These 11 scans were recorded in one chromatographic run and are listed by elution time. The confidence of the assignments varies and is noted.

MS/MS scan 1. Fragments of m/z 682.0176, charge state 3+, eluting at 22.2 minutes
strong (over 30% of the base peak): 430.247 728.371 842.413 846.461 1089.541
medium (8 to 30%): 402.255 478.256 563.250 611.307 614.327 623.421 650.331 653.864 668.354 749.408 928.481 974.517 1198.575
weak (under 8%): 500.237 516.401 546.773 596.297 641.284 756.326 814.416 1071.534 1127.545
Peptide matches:
1) RSSVPSNNIDGAPSSVELSK	0.90
Assignments:
b4 430.25
b9++ 478.26
internal PSSVE 500.24
b6 614.33
y13-NH3++ 650.33
b7 728.37
y7 749.41
a8 814.42
b8 842.41
y8 846.46
y10 974.52
y11-H2O 1071.53
y11 1089.54
b11 1127.55
b12 1198.58

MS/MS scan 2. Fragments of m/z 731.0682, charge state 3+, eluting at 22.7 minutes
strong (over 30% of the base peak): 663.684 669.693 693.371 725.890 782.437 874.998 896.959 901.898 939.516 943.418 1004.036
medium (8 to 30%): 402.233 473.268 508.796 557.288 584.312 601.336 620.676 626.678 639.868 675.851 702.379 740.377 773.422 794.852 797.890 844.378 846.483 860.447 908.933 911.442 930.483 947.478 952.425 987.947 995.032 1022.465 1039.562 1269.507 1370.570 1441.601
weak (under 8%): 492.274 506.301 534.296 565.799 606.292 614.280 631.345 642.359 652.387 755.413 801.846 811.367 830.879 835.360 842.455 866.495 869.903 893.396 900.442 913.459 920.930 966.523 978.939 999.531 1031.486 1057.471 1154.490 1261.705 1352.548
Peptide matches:
1) LAEEGKLD[+57.0215]PVVGRQPQIER	0.90
Assignments:
y8++ 492.27
y16+++ 626.68
y11++ 639.87
y5 642.36
y17+++ 669.69
y18+++ 693.37
y12++ 725.89
y13-H2O++ 773.42
y13++ 782.44
y14++ 846.48
y15++ 875.00
b8 913.46
y16++ 939.52
y8-NH3 966.52
y17-H2O++ 995.03
y17++ 1004.04
y18++ 1039.56
y11-NH3 1261.71

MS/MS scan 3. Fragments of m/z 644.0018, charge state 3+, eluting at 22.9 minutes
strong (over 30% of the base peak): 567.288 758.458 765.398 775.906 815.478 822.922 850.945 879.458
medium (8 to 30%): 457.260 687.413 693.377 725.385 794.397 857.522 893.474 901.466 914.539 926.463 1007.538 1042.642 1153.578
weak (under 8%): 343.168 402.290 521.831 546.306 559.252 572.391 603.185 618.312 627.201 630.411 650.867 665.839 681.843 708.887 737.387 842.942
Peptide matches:
1) ATLDNDEEKVGADIVK[+57.0215]R	0.65
2) anything else	0.35
Assignments:
y9++ 521.83
y4 572.39
y11++ 650.87
y5 687.41
y6 758.46
y13++ 765.40
y7 815.48
y14++ 822.92
y15++ 879.46
y8 914.54
y9 1042.64

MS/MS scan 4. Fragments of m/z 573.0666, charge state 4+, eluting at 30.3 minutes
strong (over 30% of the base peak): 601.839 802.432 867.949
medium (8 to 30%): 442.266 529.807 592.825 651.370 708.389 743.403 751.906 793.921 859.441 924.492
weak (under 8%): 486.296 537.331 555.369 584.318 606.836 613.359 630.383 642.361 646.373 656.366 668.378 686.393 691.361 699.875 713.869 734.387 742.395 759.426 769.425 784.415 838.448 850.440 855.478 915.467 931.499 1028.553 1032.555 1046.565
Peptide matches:
1) NTLLIMTSNVGSSVIEK[+57.0215]GGRR	0.65
2) NTLLIMTSNVGSSVIE[+57.0215]KGGRR	0.05
3) anything else	0.30
Assignments, assuming the first:
b4 442.27
y8++ 486.30
y9++ 529.81
y11-H2O++ 592.83
y11++ 601.84
y5-NH3 613.36
y5 630.38
y12-H2O++ 642.36
y12++ 651.37
b6-H2O 668.38
b6 686.39
y13-NH3++ 699.88
y13++ 708.39
y6-NH3 742.40
y14-NH3++ 743.40
y14++ 751.91
y6 759.43
b7-H2O 769.43
y15-NH3++ 793.92
y15++ 802.43
y7-NH3 855.48
y16-NH3++ 859.44
y16++ 867.95
y17++ 924.49

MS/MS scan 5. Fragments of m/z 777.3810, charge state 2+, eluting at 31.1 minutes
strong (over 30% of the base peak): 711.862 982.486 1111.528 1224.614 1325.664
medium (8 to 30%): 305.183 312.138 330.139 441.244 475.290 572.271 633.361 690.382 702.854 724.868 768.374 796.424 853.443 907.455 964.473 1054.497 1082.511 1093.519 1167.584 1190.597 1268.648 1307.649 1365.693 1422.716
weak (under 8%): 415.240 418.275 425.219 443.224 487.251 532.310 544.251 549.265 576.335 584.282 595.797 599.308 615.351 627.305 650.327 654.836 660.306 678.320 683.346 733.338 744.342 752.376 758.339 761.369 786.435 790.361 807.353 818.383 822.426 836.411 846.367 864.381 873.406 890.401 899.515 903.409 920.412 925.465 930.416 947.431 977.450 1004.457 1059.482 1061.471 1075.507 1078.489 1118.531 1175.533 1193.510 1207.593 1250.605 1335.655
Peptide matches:
1) MPTLEEYGTNLTK[+57.0215]	0.60
2) MPTLEE[+57.0215]YGTNLTK	0.05
3) anything else	0.35
Assignments, assuming the first:
y2 305.18
b3-H2O 312.14
b4-H2O 425.22
y4 532.31
b5 572.27
y5-H2O 615.35
y5 633.36
y6 690.38
y12-H2O++ 702.85
y12++ 711.86
internal PTLEEY 733.34
p-H2O++ 768.37
y7-NH3 836.41
b7-H2O 846.37
y7 853.44
b7 864.38
y8-H2O 964.47
y8 982.49
y9-H2O 1093.52
y9 1111.53
y10-NH3 1207.59
y10 1224.61
y11-H2O 1307.65
y11 1325.66
y12 1422.72

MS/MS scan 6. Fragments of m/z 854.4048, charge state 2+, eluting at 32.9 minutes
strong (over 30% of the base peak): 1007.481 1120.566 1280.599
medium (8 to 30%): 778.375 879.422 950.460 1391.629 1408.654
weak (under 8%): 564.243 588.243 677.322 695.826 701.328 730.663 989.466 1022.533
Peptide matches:
1) GELQC[+57.0215]IGATTLD[-18.0106]EYR	0.35
2) GELQC[+57.0215]IGATTID[-18.0106]EYR	0.35
3) GELQC[+57.0215]IGATTLDE[-18.0106]YR	0.20
Assignments, assuming the first:
y4 564.24
b5 588.24
y5 677.32
y12-H2O++ 695.83
b6 701.33
y6 778.38
y7 879.42
y8 950.46
y9-H2O 989.47
y9 1007.48
y10 1120.57
y11 1280.60
y12-NH3 1391.63
y12 1408.65

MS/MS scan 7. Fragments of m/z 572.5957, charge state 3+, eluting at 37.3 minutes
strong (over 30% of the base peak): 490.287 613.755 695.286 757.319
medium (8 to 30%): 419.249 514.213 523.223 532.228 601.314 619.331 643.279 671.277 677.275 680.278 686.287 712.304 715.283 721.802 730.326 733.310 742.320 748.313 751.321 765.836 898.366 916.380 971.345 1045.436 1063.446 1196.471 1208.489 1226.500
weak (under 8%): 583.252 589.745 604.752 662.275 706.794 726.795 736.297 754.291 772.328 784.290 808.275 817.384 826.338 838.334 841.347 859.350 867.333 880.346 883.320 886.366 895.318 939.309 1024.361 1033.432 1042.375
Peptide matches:
1) ALAAYYFGSEEAMIR with an aluminium ion in place of three protons (+23.958 Da); the site is not settled	0.90
Assignments:
y3 419.25
y4 490.29
y9-H2O++ 523.22
y9++ 532.23
y5-H2O 601.31
y10-H2O++ 604.75
y10++ 613.76
y5 619.33
y11-H2O++ 686.29
y11++ 695.29
y12-H2O++ 721.80
y13-H2O++ 757.32
y6 772.33
y7-H2O 841.35
y7 859.35
y8-H2O 898.37
y8 916.38
y9-H2O 1045.44
y9 1063.45
b11-H2O 1208.49
b11 1226.50

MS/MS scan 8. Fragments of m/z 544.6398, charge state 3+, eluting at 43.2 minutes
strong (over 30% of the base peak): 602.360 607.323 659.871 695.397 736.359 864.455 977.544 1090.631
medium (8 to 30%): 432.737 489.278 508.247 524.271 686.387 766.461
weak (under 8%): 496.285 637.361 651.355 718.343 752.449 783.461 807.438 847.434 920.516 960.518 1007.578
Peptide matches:
1) EIADILLKEVFE[+57.0215]R	0.70
2) anything else	0.30
Assignments:
y6++ 432.74
y7++ 489.28
y3 508.25
b5-H2O 524.27
y9++ 602.36
y4 607.32
b6-H2O 637.36
y10-NH3++ 651.36
y10++ 659.87
y11-H2O++ 686.39
y11++ 695.40
y5-H2O 718.34
y5 736.36
y6-NH3 847.43
y6 864.46
y7-NH3 960.52
y7 977.54
b9-H2O 1007.58
y8 1090.63

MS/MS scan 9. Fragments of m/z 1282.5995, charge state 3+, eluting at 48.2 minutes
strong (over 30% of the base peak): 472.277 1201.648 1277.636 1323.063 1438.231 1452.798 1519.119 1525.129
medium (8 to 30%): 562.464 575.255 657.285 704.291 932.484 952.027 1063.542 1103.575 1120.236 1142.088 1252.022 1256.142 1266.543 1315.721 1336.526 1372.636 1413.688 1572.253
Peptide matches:
1) [+27.9949]-EMSKAESETGEEGPMVTESDIQHIVSSWTGIPVEK	0.25
2) EMS[+27.9949]KAESETGEEGPMVTESDIQHIVSSWTGIPVEK	0.10
3) anything else	0.65
Assignments, assuming the first:
y4 472.28
b5 575.26
b6 704.29
y19++ 1063.54
y10 1103.58
y12 1315.72
b12 1336.53
y13 1452.80

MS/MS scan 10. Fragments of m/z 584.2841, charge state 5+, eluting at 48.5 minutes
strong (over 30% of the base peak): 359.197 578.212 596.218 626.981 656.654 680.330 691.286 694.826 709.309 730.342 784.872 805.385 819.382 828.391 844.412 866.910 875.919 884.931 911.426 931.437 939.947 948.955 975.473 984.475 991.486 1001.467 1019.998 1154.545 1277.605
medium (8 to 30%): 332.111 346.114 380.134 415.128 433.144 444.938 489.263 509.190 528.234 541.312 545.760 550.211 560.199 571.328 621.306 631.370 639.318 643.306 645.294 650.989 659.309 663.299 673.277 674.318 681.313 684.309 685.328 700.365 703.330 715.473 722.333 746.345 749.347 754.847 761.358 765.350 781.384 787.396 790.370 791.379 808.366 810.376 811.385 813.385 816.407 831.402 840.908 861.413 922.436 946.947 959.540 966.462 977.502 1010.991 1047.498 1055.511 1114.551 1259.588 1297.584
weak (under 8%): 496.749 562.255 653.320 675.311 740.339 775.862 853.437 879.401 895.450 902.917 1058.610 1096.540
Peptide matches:
1) YTDESLVAAAQLSYQYISDRFLPDK and an aluminium ion in place of three protons (+23.958 Da), position not fixed by the fragments	0.90
Assignments:
internal DES 332.11
y3 359.20
b4 509.19
b5-H2O 578.21
b5 596.22
y10++ 639.32
y16+++ 656.65
y17+++ 680.33
a6 681.31
b6-H2O 691.29
y11-NH3++ 694.83
y11++ 703.33
b6 709.31
y12-H2O++ 775.86
y12++ 784.87
b7-H2O 790.37
b7 808.37
y13-H2O++ 819.38
y13++ 828.39
b8-H2O 861.41
y14-H2O++ 875.92
b8 879.40
y14++ 884.93
y15-H2O++ 939.95
y15++ 948.96
y16-H2O++ 975.47
y16++ 984.48
y8 1001.47
y17-H2O++ 1010.99
y17++ 1020.00
y18++ 1055.51
y9-H2O 1096.54
y9 1114.55
y10-H2O 1259.59
y10 1277.61

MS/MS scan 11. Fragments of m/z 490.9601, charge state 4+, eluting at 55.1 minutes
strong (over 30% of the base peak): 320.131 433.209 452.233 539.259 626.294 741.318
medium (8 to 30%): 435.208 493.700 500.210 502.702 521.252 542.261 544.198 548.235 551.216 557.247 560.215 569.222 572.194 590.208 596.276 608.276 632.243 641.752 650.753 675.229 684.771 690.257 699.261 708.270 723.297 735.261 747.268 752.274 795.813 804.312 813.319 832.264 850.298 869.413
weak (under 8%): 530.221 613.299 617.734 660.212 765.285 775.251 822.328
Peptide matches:
1) IGFDLDYDEKDSSYNR with an aluminium ion in place of three protons (+23.958 Da); the site is not settled	0.90
Assignments:
b4 433.21
y7++ 435.21
y3 452.23
y4-H2O 521.25
y4 539.26
y9-H2O++ 560.22
y9++ 569.22
y5-H2O 608.28
y5 626.29
y10-H2O++ 641.75
y10++ 650.75
y11-H2O++ 699.26
y11++ 708.27
y6-H2O 723.30
y6 741.32
y13-H2O++ 813.32
y13++ 822.33
y7 869.41

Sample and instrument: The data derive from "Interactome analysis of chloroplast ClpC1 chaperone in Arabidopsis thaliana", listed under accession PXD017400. The sample was taken from Arabidopsis thaliana. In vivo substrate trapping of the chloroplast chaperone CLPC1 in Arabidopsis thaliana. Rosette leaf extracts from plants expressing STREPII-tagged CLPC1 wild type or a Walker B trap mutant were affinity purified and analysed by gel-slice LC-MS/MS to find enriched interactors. Protease for the digest: trypsin. The instrument was Q Exactive.